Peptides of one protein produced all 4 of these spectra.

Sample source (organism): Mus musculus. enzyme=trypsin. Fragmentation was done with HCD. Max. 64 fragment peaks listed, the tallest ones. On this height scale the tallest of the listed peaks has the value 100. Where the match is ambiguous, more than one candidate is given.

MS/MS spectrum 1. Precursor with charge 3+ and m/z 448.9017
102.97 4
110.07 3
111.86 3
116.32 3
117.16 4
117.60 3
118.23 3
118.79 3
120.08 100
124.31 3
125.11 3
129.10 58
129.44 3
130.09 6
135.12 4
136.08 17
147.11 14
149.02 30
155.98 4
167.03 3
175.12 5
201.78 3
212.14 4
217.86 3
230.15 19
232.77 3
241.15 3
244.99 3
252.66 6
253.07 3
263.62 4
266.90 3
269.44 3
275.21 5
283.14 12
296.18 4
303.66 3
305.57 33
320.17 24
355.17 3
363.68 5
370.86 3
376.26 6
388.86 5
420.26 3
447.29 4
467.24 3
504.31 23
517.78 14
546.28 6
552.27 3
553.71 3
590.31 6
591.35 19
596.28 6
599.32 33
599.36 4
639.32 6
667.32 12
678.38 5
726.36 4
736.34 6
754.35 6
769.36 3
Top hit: FYREASSGATKK
Match confidence: 99%
What each peak is: immonium F (120.08); y1-H2O (129.10); y1-NH3 (130.09); immonium Y (136.08); y1 (147.11); internal-TK-H2O (212.14); internal-TK (230.15); y5++ (252.66); y2 (275.21); a2 (283.14); y6++ (296.18); y3 (376.26); y4 (447.29); b3 (467.24); y5 (504.31); y10++ (517.78); y11-H2O++ (590.31); y6 (591.35); b4 (596.28); y11++ (599.32); a5 (639.32); b5 (667.32); y7 (678.38); a6 (726.36); b6-H2O (736.34); b6 (754.35)

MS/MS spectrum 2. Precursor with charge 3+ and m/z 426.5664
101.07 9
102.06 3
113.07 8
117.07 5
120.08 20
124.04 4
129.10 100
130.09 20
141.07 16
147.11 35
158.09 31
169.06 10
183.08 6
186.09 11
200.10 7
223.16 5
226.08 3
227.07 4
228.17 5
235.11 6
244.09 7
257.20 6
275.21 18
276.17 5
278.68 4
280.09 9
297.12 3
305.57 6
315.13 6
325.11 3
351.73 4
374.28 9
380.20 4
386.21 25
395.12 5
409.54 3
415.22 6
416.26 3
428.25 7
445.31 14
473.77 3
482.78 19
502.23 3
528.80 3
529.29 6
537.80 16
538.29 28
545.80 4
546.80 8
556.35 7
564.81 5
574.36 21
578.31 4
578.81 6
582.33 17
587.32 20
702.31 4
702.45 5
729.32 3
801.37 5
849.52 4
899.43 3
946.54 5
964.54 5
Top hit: NAQDFKEAVKK
Match confidence: 99%
What each peak is: immonium Q (101.07); immonium E (102.06); immonium F (120.08); y1-H2O (129.10); y1-NH3 (130.09); y1 (147.11); a2 (158.09); b2-NH3 (169.06); b2 (186.09); internal-AQ (200.10); y4++ (223.16); internal-VK (228.17); internal-QD (244.09); y2-H2O (257.20); y2 (275.21); internal-FK (276.17); y5-H2O++ (278.68); b3-NH3 (297.12); internal-AQD (315.13); y6++ (351.73); y3 (374.28); y7-H2O++ (416.26); internal-KEAV (428.25); y4 (445.31); y8-H2O++ (473.77); y8++ (482.78); y9-H2O++ (537.80); y9-NH3++ (538.29); y9++ (546.80); y5-H2O (556.35); y5 (574.36); y10++ (582.33); y6 (702.45); y7 (849.52); y8-H2O (946.54); y8 (964.54)

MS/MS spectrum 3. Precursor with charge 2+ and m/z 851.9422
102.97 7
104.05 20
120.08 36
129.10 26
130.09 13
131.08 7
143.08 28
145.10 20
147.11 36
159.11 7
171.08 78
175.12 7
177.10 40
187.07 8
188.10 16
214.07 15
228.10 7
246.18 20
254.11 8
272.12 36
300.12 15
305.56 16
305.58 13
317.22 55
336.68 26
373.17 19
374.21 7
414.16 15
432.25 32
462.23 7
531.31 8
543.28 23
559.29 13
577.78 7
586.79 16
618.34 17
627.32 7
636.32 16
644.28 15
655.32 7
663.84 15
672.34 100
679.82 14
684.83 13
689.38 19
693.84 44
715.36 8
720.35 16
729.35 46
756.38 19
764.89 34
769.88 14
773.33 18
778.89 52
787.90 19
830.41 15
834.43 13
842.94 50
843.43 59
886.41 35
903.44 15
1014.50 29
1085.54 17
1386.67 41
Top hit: MPSGRDELKASVDAVK
Match confidence: 99%
What each peak is: immonium M (104.05); y1-H2O (129.10); y1-NH3 (130.09); y1 (147.11); internal-DA (187.07); y2 (246.18); y3 (317.22); internal-ASVD (373.17); y4 (432.25); y5 (531.31); b10++ (543.28); b11-H2O++ (577.78); b11++ (586.79); y6 (618.34); b12-H2O++ (627.32); b12++ (636.32); b6 (644.28); b13-H2O++ (684.83); y7 (689.38); b13++ (693.84); b14-H2O++ (720.35); b14++ (729.35); b15-H2O++ (769.88); b7 (773.33); b15++ (778.89); parent-H2O++ (842.94); parent-NH3++ (843.43); b8 (886.41); b9 (1014.50); b10 (1085.54); b13 (1386.67)

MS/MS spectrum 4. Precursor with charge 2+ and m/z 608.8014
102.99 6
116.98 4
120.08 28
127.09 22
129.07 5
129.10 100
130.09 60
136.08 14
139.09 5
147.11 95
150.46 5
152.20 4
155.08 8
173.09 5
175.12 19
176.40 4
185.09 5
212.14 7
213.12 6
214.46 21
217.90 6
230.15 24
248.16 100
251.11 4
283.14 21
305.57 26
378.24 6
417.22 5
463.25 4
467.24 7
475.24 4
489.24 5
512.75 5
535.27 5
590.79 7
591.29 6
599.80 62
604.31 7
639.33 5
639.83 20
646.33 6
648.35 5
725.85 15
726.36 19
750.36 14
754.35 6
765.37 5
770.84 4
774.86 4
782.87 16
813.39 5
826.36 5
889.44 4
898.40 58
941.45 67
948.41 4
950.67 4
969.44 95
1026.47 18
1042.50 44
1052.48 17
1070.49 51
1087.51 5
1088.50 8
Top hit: FYREASSGATK
Match confidence: 99%
What each peak is: immonium F (120.08); internal-GA (129.07); y1-H2O (129.10); y1-NH3 (130.09); immonium Y (136.08); y1 (147.11); internal-AT-H2O (155.08); internal-AT (173.09); y2-H2O (230.15); y2 (248.16); a2 (283.14); y5 (463.25); b3 (467.24); y10++ (535.27); parent-H2O++ (599.80); a6 (726.36); y8 (750.36); b6 (754.35); y9-NH3 (889.44); b8 (898.40); a9 (941.45); b9 (969.44); a10 (1042.50); b10-H2O (1052.48); b10 (1070.49)

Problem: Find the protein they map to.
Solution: Collagen alpha-1(VI) chain (Col6a1, Q04857).

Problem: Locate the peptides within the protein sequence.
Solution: MPSGRDELKASVDAVK (105-120), NAQDFKEAVKK (682-692), FYREASSGATK (923-933), FYREASSGATKK (923-934).

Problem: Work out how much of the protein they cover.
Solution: The peptides cover 39 of the 1025 residues, i.e. 4%.